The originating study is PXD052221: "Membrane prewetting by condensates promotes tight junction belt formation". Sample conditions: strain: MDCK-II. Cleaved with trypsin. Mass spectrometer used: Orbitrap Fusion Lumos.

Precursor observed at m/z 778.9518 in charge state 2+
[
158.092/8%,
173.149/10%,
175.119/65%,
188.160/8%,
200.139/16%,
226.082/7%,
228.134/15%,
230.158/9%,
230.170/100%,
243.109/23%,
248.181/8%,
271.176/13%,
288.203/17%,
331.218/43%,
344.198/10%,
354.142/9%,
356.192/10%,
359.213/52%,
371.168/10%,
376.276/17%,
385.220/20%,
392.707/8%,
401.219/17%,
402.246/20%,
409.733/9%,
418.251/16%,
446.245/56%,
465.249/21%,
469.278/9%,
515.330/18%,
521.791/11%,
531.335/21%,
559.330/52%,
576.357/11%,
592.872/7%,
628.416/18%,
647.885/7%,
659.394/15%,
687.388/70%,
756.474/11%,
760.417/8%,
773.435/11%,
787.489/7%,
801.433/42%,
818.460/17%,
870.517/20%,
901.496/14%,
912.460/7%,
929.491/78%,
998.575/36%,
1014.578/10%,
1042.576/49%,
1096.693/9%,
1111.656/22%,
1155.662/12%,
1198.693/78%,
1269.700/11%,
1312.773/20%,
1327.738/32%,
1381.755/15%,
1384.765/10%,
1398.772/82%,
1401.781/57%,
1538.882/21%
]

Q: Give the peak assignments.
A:
175.119 y1
288.203 y2
402.246 y3
515.330 y4
628.416 y5
756.474 y6
870.517 y7
998.575 y8
1111.656 y9
1198.693 y10
359.213 b1
446.245 b2
559.330 b3
687.388 b4
801.433 b5
929.491 b6
1042.576 b7
1155.662 b8
1269.700 b9
158.092 y1-NH3
271.176 y2-NH3
385.220 y3-NH3
912.460 b6-NH3
331.218 a1
418.251 a2
531.335 a3
659.394 a4
773.435 a5
901.496 a6
1014.578 a7
200.139 int(IN-CO)
228.134 int(IN)
243.109 int(QN)
356.192 int(LQN)
371.168 int(QNQ)
469.278 int(NQLI)
230.170 cleaved tag

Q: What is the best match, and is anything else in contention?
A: [+229.1629]-ESLQNQLINIR
Estimated probability: 99%

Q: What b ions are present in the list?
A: b1, b2, b3, b4, b5, b6, b7, b8 and b9.

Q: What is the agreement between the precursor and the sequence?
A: Calculated m/z: 778.9515; error: +0.4 ppm.